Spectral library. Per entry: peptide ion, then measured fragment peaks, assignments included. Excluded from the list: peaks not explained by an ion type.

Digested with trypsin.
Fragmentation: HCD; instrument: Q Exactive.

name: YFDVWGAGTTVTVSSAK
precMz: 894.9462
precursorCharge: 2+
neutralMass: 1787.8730
peak_list:
  187.108: 12.4  # VS internal
  201.123: 24.1  # y2-NH3+
  263.103: 10.3  # FD internal
  283.144: 64.9  # a2+
  305.183: 7.8  # y3+
  311.138: 31.9  # b2+
  392.214: 27.7  # y4+
  426.166: 100.0  # b3+
  491.282: 13.2  # y5+
  592.332: 26.3  # y6+
  950.516: 15.9  # y10+
  1021.548: 8.5  # y11+
  1078.576: 28.9  # y12+
  1264.651: 14.5  # y13+
Estimated probability: 99%